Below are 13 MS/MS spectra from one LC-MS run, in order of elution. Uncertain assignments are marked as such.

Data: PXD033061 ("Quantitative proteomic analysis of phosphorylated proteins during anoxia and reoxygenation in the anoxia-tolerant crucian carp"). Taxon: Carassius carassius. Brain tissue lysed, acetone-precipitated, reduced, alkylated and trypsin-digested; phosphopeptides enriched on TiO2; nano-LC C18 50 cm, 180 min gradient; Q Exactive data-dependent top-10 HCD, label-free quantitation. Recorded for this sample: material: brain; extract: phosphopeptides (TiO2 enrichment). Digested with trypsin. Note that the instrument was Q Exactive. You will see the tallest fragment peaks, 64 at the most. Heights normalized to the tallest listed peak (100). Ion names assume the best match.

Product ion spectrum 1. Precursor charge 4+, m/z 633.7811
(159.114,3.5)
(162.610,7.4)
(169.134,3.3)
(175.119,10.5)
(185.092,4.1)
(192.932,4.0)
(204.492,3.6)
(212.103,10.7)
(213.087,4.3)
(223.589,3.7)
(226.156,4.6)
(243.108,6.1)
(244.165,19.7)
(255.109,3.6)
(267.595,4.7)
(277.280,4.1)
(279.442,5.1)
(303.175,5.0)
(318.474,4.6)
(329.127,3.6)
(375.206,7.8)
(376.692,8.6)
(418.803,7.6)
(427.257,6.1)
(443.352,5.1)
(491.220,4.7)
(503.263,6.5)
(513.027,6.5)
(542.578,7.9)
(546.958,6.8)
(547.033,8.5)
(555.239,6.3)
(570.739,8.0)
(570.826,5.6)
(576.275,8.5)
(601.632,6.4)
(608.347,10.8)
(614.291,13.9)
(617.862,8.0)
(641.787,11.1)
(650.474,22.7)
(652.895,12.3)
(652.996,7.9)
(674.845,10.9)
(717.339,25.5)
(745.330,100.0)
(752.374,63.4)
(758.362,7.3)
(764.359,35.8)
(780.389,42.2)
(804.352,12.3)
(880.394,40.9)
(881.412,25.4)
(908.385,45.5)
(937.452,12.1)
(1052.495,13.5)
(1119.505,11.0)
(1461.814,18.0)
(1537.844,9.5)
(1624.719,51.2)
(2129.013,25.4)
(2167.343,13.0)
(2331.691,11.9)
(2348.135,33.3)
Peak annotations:
745.330: b7
752.374: y6
1624.719: y14
908.385: b8
880.394: a8
717.339: a7
614.291: b6
1052.495: y9
804.352: y14-NH3²⁺
937.452: y8
641.787: y11²⁺
1119.505: b10
175.119: y1
376.692: y6²⁺
303.175: y2
255.109: b2-NH3
Sequences that fit: {"DRPSSAMYPNMTEN(deam)GQPTNHQR": "highly likely"}
Formula: C102H158N34O38S2

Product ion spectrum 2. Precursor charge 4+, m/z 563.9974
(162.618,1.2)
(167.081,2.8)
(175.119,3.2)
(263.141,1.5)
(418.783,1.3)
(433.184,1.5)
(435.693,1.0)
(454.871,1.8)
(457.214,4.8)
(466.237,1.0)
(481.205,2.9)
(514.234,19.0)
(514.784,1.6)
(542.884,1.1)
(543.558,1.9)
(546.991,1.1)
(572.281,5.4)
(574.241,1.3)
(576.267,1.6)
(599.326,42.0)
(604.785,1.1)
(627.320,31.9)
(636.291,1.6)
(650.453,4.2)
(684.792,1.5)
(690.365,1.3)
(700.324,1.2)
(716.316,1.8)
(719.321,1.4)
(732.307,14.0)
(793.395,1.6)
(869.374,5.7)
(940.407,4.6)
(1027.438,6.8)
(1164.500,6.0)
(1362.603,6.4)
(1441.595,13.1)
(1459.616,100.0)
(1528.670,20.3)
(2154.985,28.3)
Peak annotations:
599.326: a7
627.320: b7
1528.670: y13-H3PO4
514.234: b6
732.307: y5
1027.438: y8
1362.603: y11
1164.500: y9
869.374: y6
572.281: y4
457.214: b5
940.407: y7
175.119: y1
716.316: y12-H3PO4²⁺
454.871: y11³⁺
793.395: b9-H3PO4
574.241: y9-NH3²⁺
542.884: y13³⁺
Sequences that fit: {"GGRAN(deam)GLPS(ph)PTHSAHC(cam)SFYR": "highly likely"}
Formula: C92H138N31O32PS

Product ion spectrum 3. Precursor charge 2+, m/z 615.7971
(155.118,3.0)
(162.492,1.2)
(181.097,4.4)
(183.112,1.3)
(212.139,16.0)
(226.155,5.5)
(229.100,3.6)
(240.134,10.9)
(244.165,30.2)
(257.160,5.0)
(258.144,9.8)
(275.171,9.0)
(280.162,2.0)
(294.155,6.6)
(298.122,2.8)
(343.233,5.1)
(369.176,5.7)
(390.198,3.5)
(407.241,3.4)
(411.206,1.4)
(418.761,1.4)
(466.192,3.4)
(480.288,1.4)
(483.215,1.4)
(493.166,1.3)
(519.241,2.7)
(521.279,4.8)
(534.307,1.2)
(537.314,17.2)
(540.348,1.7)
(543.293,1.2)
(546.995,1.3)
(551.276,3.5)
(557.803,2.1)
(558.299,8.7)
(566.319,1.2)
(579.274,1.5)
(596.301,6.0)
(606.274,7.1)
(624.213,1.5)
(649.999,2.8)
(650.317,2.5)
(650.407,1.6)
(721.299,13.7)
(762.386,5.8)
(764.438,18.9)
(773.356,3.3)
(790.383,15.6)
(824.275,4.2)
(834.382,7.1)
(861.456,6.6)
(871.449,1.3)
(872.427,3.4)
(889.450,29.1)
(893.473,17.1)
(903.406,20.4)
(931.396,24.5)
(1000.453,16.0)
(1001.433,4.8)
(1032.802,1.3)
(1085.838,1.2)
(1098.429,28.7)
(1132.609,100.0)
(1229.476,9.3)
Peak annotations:
244.165: y2
889.450: b9-H3PO4
764.438: y7
537.314: y5
893.473: y8
790.383: b8-H3PO4
240.134: b3-H3PO4
294.155: int GHV
596.301: b6-H3PO4
369.176: b4-H3PO4
226.155: y2-H2O
343.233: y3
407.241: int IGHV
650.407: y6
483.215: b5-H3PO4
480.288: y4
Sequences that fit: {"GS(ph)LENIGHVPK": "almost certain"}
Formula: C50H84N15O19P

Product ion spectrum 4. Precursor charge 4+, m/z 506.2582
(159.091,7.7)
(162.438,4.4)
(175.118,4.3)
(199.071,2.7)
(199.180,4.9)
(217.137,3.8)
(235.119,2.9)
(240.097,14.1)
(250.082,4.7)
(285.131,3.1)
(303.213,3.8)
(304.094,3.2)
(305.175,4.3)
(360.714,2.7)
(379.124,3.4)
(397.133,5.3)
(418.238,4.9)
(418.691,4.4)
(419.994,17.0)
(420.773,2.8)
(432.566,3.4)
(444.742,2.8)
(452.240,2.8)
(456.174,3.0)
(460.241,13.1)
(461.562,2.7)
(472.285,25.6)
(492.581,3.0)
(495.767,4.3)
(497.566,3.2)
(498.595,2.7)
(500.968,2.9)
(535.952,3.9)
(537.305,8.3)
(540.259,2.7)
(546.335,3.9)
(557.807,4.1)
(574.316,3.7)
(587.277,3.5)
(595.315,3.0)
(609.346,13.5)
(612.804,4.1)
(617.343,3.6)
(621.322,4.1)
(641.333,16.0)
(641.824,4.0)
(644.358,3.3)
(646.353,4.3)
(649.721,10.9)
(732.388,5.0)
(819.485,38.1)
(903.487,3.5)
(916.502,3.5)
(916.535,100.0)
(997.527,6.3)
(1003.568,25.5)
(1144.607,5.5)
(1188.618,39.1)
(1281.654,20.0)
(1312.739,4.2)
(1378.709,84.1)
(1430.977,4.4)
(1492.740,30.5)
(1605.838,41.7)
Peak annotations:
1378.709: y10
1605.838: y12
1492.740: y11
1281.654: y9
641.333: y9²⁺
460.241: y10³⁺
159.091: imm. W
997.527: y7
1144.607: y8
732.388: y5
175.118: y1
535.952: y12³⁺
303.213: y2
617.343: y4
304.094: b3
Sequences that fit: {"N(deam)GMILNPHFHKDWQKR": "highly likely"}
Formula: C91H136N28O23S

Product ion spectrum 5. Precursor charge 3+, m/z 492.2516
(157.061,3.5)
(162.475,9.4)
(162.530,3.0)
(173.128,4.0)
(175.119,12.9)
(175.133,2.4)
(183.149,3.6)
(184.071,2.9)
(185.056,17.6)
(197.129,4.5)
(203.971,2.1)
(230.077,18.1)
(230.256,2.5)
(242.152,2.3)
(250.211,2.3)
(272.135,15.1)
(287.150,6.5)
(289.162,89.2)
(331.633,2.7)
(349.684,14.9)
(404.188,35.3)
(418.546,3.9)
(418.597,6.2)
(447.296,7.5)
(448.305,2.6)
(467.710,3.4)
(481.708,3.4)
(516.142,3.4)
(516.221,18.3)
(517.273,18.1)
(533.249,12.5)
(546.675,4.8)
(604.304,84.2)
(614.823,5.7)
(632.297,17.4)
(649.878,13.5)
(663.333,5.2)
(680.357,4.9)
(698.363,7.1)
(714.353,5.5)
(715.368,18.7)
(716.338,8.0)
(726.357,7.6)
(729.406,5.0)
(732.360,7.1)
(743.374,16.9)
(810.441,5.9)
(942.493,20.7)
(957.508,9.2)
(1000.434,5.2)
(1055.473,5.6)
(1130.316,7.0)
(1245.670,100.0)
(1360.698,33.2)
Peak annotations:
1245.670: y10
289.162: y2
604.304: y5
404.188: y3
942.493: y8
516.221: b4-NH3
230.077: b2
517.273: y4
743.374: b6
272.135: y2-NH3
175.119: y1
533.249: b4
726.357: b6-NH3
732.360: y6
614.823: y10-NH3²⁺
714.353: y6-H2O
680.357: y11²⁺
Sequences that fit: {"N(deam)NFRPLQSLDNR": "highly likely", "NN(deam)FRPLQSLDNR": "less likely"}
The fragments leave the site open.
Formula: C62H99N21O21

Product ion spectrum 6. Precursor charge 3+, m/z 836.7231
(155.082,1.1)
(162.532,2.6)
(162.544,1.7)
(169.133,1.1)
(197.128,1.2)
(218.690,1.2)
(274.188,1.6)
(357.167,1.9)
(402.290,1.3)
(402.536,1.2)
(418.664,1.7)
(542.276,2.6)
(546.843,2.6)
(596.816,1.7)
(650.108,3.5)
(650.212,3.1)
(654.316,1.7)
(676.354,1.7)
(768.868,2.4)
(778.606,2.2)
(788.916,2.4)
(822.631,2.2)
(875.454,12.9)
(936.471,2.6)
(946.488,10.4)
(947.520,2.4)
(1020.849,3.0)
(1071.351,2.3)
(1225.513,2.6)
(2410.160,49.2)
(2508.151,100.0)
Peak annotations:
2508.151: precursor
875.454: y8
946.488: y9
542.276: y10²⁺
1225.513: b11
676.354: y6
274.188: y2
Sequences that fit: {"LSS(ph)PGRSVDMDISHAAQVSSEVR": "about even", "LS(ph)SPGRSVDMDISHAAQVSSEVR": "less likely", "LSSPGRS(ph)VDMDISHAAQVSSEVR": "less likely", "LSSPGRSVDMDIS(ph)HAAQVSSEVR": "less likely"}
The fragments leave the site open.

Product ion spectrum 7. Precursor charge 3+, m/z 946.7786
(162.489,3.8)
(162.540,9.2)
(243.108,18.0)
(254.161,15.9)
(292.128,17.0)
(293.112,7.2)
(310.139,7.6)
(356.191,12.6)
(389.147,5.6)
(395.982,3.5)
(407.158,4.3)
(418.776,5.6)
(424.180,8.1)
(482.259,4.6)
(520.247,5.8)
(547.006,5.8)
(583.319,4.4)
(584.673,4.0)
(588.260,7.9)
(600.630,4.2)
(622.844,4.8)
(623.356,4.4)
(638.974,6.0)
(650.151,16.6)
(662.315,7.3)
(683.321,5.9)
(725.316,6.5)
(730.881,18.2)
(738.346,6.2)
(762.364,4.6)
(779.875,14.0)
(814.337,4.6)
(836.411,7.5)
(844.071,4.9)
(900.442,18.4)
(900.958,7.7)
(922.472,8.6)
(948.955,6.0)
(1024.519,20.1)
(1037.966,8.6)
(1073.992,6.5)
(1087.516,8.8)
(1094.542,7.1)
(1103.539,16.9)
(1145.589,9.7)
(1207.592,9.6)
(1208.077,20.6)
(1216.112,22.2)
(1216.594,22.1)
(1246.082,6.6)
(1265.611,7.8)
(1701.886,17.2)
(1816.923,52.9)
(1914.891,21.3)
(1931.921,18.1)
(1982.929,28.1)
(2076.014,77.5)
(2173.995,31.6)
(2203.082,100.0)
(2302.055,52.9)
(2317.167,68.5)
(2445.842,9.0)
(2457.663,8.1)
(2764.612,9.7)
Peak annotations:
2076.014: b18-H3PO4
2317.167: b20-H3PO4
2302.055: b19
1816.923: b16-H3PO4
2173.995: b18
1216.112: b21-H3PO4²⁺
1914.891: b16
1208.077: b20²⁺
900.442: b15²⁺
730.881: b13-H3PO4²⁺
243.108: int NQ
1701.886: b15-H3PO4
292.128: y2-H2O
254.161: b2
779.875: b13²⁺
356.191: int QLN
1087.516: b18²⁺
1037.966: b17²⁺
424.180: y3
310.139: y2
836.411: b14²⁺
293.112: y2-NH3
948.955: b16-H2O²⁺
622.844: b11-H3PO4²⁺
482.259: b8²⁺
583.319: b5
407.158: y3-NH3
Sequences that fit: {"RPTVESHRVS(ph)ITDLQDC(cam)VQLNQY": "highly likely", "RPTVESHRVSIT(ph)DLQDC(cam)VQLNQY": "less likely"}
The fragments leave the site open.
Formula: C116H189N36O43PS

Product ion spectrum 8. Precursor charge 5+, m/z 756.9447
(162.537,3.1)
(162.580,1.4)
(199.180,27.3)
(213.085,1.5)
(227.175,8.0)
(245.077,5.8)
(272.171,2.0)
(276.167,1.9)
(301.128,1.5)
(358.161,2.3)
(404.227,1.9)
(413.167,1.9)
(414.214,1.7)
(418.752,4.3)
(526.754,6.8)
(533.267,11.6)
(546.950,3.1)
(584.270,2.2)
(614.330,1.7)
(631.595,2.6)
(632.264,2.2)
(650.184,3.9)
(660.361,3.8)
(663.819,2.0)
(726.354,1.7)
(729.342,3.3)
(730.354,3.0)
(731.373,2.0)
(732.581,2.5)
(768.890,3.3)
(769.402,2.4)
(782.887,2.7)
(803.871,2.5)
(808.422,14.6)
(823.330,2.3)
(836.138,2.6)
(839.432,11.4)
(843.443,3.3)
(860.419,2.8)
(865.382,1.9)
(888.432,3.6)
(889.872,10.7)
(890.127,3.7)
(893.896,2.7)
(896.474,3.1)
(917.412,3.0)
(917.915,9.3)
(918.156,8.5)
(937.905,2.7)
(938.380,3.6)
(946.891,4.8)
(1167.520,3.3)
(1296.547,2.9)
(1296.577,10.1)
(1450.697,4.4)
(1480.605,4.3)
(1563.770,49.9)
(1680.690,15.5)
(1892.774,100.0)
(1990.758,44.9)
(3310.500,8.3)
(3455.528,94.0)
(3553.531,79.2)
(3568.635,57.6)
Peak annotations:
1892.774: y16-H3PO4
3455.528: y29-H3PO4
3553.531: y29
3568.635: y30-H3PO4
1990.758: y16
199.180: a2
1680.690: y14-H3PO4
808.422: y6
533.267: y4
1296.577: y10
227.175: b2
526.754: y8²⁺
245.077: int DE
946.891: y16-H3PO4²⁺
1480.605: y12-H3PO4
1167.520: y9
358.161: int LDE
584.270: y9²⁺
276.167: y2
413.167: int PDAE
404.227: y3
414.214: int IYH
213.085: int PD
301.128: int YH
Sequences that fit: {"ILDEIDEHGIKIYHLPDAES(ph)DEDEDFKEQTR picked at isotope +1": "highly likely"}
Formula: C160H244N41O63P

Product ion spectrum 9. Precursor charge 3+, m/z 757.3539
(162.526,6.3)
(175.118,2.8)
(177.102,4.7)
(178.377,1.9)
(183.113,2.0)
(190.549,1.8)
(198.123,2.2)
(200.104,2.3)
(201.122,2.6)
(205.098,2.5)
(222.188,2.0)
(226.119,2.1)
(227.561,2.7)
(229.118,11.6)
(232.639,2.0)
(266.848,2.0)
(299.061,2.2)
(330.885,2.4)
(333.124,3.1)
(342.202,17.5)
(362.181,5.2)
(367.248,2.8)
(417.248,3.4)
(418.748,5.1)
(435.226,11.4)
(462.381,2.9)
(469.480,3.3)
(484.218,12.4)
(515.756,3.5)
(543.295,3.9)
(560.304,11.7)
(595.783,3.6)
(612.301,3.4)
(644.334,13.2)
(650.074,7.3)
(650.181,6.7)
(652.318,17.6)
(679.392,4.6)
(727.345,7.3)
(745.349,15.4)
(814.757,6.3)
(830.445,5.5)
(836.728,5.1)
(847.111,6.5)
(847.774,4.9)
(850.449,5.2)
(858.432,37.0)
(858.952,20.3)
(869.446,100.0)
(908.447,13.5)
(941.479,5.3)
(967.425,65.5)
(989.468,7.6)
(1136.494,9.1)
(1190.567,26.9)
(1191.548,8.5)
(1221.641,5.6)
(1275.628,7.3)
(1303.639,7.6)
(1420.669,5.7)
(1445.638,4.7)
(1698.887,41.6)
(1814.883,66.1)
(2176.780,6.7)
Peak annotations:
869.446: y8-H3PO4
967.425: y8
858.432: b8
1190.567: b11
652.318: b12²⁺
745.349: b7
644.334: y6-H3PO4
484.218: y8²⁺
435.226: y8-H3PO4²⁺
1303.639: b12
989.468: b9
727.345: b7-H2O
543.295: y5-H3PO4
595.783: b11²⁺
417.248: y3
333.124: int MSN
175.118: y1
201.122: int SI
198.123: int PQ-CO
226.119: int PQ
183.113: int SI-H2O
Sequences that fit: {"ERGDSISIMSNLPQTGS(ph)LER": "more likely than not", "ERGDSISIMSNLPQT(ph)GSLER": "less likely"}
The fragments leave the site open.

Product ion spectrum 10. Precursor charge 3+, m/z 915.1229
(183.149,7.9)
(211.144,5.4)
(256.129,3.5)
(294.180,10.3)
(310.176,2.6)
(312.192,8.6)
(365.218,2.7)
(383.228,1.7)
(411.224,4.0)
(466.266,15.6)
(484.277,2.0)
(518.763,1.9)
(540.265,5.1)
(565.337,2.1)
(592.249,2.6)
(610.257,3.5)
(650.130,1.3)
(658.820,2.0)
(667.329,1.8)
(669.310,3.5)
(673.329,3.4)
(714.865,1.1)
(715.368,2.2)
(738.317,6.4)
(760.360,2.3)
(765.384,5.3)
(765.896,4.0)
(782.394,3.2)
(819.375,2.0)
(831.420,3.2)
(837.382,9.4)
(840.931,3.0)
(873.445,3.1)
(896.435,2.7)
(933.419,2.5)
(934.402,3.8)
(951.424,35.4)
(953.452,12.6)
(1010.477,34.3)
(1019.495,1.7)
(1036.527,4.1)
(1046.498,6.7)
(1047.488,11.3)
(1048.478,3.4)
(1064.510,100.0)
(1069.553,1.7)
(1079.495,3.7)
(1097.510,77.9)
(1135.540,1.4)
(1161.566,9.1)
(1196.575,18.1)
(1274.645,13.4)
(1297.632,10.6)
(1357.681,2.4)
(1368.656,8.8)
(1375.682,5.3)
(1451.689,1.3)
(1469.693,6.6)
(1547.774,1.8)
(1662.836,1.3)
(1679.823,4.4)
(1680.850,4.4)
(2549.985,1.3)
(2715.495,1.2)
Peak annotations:
1064.510: b10
1097.510: y10
951.424: b9
1010.477: y9
1196.575: y11
1274.645: b12
953.452: y8
1047.488: b10-NH3
1297.632: y12
294.180: int PIT-H2O
837.382: b8
1161.566: b11
1368.656: y13
312.192: int PIT
183.149: int IP-CO
1046.498: b10-H2O
1469.693: y14
738.317: b7
211.144: int IP
1375.682: b13
765.384: b15-H2O²⁺
540.265: y4
411.224: y3
934.402: b9-NH3
1079.495: y10-H2O
669.310: y5
610.257: b6
782.394: y6
831.420: y16-H2O²⁺
896.435: y7
310.176: y2
592.249: b6-H2O
933.419: b9-H2O
1357.681: b13-H2O
819.375: b8-H2O
484.277: int PITAT
1547.774: b15
383.228: int PITA
1451.689: y14-H2O
1662.836: y16-NH3
714.865: b14-H2O²⁺
Sequences that fit: {"N(deam)NGHSVQVNIPITATVSGGNLEETYK": "about even", "NN(deam)GHSVQVNIPITATVSGGNLEETYK": "about even"}
The fragments leave the site open.

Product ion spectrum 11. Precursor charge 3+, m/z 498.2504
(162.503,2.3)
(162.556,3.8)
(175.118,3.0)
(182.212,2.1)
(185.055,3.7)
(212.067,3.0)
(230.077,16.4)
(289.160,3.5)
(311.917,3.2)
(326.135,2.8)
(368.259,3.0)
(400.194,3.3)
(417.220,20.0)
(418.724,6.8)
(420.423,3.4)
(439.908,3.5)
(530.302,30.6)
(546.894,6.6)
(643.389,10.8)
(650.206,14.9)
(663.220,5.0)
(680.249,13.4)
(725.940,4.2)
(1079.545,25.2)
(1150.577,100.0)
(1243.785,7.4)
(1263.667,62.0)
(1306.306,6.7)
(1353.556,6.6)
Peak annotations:
1150.577: y10
1263.667: y11
530.302: y4
1079.545: y9
417.220: y3
230.077: b2
680.249: b6
643.389: y5
663.220: b6-NH3
400.194: y3-NH3
212.067: b2-H2O
175.118: y1
326.135: b3-NH3
Sequences that fit: {"DNLAEDVALLNQR and a sodium ion in place of a proton (+21.982 Da), position not fixed by the fragments": "highly likely"}

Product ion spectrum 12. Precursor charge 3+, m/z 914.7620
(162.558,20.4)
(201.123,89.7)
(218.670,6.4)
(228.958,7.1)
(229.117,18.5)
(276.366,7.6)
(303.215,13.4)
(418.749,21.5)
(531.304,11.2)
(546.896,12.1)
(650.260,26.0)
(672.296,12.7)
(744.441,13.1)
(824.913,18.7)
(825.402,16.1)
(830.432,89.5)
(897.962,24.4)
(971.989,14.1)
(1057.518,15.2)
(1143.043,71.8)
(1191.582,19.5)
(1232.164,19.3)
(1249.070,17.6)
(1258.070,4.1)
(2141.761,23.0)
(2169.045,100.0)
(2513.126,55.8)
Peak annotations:
201.123: a2
830.432: y7
1143.043: y20²⁺
824.913: y14²⁺
229.117: b2
1249.070: y22-NH3²⁺
1057.518: y18²⁺
971.989: y16²⁺
303.215: y2
Sequences that fit: {"DIDNNGGNFFLDFEN(deam)AKPTEAEKR": "more likely than not"}

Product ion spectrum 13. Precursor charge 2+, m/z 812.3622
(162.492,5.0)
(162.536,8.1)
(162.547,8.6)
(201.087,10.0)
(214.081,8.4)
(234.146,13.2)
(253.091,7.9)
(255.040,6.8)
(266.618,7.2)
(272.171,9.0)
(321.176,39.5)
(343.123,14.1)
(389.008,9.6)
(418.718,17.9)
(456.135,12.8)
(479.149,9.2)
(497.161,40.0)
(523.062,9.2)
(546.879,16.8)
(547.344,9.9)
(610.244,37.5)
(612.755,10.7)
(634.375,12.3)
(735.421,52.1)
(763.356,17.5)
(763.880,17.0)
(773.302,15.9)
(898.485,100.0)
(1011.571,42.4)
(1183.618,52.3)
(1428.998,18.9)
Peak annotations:
898.485: y8
1183.618: y11
735.421: y7
1011.571: y9
321.176: y3
343.123: b4-H3PO4
234.146: y2
634.375: y6
547.344: y5
214.081: b3-H3PO4
255.040: b2
Sequences that fit: {"SS(ph)GEGDLYTSLLSSK": "about even", "S(ph)SGEGDLYTSLLSSK": "about even"}
The fragments leave the site open.